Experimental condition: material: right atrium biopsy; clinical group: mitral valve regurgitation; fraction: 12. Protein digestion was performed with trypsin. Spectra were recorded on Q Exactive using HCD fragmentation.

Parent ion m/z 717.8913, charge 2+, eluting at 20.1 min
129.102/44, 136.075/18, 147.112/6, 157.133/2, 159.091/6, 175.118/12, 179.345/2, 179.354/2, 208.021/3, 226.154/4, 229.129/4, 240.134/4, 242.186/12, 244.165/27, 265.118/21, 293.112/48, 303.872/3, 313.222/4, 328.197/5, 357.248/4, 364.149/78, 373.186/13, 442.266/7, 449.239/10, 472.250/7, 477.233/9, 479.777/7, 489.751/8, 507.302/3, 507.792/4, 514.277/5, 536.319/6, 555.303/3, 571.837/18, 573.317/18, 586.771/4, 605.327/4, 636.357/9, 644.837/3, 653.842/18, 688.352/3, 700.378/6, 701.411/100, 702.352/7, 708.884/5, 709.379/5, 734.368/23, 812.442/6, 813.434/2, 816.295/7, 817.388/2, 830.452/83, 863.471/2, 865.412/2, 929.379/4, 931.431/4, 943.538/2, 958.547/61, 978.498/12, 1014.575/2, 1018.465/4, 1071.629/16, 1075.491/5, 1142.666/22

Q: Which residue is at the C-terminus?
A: Lysine, symbol K.

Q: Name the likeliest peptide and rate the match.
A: YEALKEPMVARK
Conf.: secure, 99%

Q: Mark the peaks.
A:
701.411  y6
830.452  y7
364.149  b3
958.547  y8
293.112  b2
129.102  y1-H2O
734.368  b6
1142.666  y10
265.118  a2
136.075  immonium Y
571.837  y10(2+)
1071.629  y9
449.239  a4
477.233  b4
636.357  y11(2+)
479.777  y8(2+)
442.266  internal-EALK
147.112  y1
536.319  y9(2+)
812.442  y7-H2O
709.379  prec-NH3(2+)
708.884  prec-H2O(2+)
313.222  internal-ALK
605.327  b5
644.837  b11(2+)
555.303  internal-PMVAR
813.434  y7-NH3
Further peaks fit a co-eluting peptide: IKQHLENDPGSNEDTDIPK, 3+, precursor 717.35. Ions: b2 242.186, y2 244.165, y3 357.248, b4 507.302, y6 688.352, y7 817.388, b7 863.471, y8 931.431, b8 978.498, y9 1018.465, y10 1075.491